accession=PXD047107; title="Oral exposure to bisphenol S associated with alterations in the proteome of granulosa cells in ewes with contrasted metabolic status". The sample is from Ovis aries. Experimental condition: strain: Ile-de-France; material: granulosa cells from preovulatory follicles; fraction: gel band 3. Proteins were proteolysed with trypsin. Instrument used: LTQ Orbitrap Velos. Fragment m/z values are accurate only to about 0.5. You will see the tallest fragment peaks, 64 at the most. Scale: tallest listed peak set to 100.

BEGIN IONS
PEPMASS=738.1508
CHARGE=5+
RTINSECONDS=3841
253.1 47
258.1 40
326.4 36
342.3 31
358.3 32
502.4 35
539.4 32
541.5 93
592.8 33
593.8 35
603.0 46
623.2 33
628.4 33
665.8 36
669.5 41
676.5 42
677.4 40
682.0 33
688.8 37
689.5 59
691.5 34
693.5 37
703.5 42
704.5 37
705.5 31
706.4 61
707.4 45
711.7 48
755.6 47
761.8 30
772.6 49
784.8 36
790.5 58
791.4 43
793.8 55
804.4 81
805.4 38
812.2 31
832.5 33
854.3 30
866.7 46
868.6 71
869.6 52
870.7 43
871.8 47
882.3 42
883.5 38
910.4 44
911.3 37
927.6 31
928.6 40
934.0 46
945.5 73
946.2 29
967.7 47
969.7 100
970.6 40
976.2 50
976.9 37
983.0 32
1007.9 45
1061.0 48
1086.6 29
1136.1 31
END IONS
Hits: {"[+57.0215]-LRVDKNSWQEGDTYAC[+57.0215]VVMHEALHNHYTQK": "moderate"}
Explained peaks: {"539.4": "y4", "676.5": "y5", "790.5": "y6", "927.6": "y7", "854.3": "y14^2", "934.0": "y15^2", "969.7": "y16^2", "669.5": "b5"}